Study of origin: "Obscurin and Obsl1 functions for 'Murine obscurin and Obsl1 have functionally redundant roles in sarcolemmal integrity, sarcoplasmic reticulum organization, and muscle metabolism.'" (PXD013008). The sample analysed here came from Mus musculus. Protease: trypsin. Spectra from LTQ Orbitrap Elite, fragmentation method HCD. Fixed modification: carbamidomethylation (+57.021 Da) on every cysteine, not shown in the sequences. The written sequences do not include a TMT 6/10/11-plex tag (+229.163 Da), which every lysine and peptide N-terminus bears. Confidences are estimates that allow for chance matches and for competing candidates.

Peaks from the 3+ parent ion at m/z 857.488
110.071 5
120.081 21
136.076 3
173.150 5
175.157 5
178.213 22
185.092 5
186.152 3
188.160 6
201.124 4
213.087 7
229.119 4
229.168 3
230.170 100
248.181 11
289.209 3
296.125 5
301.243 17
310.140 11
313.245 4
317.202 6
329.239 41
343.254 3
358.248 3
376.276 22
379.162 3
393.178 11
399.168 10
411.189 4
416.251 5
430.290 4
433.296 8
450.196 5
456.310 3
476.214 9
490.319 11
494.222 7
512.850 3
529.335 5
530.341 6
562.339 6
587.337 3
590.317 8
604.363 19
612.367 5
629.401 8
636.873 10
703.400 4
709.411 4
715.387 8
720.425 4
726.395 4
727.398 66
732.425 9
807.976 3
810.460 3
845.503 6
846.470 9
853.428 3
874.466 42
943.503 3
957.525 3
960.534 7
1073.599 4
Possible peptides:
* SLCLKPDLLDFTFEGK [almost certain]
Mods: only the fixed ones
Bond coverage: 11 of 15
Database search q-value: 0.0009
Measured neutral mass: 2569.442 Da
Peptide ends: one end was not made by the enzyme
Assignments:
230.170 cleaved tag
376.276 y1
120.081 imm(F)
636.873 b7++
433.296 y2
590.317 b3
317.202 b1
562.339 y3
430.290 b2
709.411 y4
703.400 b4
289.209 a1
810.460 y5
957.525 y6